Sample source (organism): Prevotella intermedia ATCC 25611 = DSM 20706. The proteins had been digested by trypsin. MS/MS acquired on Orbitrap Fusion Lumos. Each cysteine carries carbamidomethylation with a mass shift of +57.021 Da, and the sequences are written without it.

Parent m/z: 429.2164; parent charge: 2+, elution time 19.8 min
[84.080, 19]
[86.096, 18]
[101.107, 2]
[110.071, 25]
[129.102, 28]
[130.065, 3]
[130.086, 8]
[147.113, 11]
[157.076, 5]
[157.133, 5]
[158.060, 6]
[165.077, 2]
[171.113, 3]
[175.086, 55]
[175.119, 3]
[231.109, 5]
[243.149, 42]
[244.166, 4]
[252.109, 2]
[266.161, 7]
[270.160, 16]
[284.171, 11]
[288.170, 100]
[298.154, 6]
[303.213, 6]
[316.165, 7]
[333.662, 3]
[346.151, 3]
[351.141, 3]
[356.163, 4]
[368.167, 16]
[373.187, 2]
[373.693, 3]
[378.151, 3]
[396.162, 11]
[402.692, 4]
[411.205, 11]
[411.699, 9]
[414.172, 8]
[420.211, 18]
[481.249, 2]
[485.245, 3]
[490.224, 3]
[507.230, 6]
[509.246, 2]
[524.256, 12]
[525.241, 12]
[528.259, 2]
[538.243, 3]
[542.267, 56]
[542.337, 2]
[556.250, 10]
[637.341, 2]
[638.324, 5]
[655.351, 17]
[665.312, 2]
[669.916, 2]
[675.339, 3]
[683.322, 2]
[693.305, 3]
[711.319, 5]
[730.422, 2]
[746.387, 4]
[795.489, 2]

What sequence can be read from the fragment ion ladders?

Precursor at m/z 429.2164 and 2+, hence neutral mass 856.418 Da.

y ladder, read from the C-terminal end, beginning with water plus a proton (19.018):
y1 147.113: +128.095 = K
y2 284.171: +137.058 = H
y4 485.245: +201.074 = a gap, perhaps N + S
y5 542.267: +57.022 = G
y6 655.351: +113.084 = L/I
What remains between the final y ion and the whole peptide (MH+)? 202.07 = a gap, perhaps A + M, or D + S

The b-ion series, read from the N-terminus, with a start of 1.007 (one proton):
b? 316.165: +315.158 = a gap that this step does not resolve
b? 373.187: +57.022 = G
b? 711.319: +338.132 = a gap that this step does not resolve
MH+ minus water minus the last b ion: 128.10 = K

Partial sequence: [gap 202.07]LG[gap 201.074]HK. Any L could be I.

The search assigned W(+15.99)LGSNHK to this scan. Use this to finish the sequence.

202.07 = W(+15.99) (calculated 202.074)
201.074 = SN (calculated 201.075)
Whole peptide: calculated 856.419 Da, measured 856.418.

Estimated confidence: probable, 90%
Labelled peaks: 288.170 a2, 542.267 y5, 175.086 a1, 129.102 y1-H2O, 110.071 imm. H, 84.080 imm. K-NH3, 86.096 imm. L/I, 420.211 precursor-H2O++, 655.351 y6, 525.241 y5-NH3, 524.256 y5-H2O, 396.162 internal GSNH, 147.113 y1, 284.171 y2, 556.250 b5-H2O, 130.086 y1-NH3, 316.165 b2, 266.161 y2-H2O, 298.154 b2-H2O, 638.324 y6-NH3, 711.319 b6, 356.163 b6++, 171.113 internal LG, 693.305 b6-H2O, 485.245 y4, 373.187 b3, 101.107 imm. K, 252.109 internal NH, 683.322 a6, 637.341 y6-H2O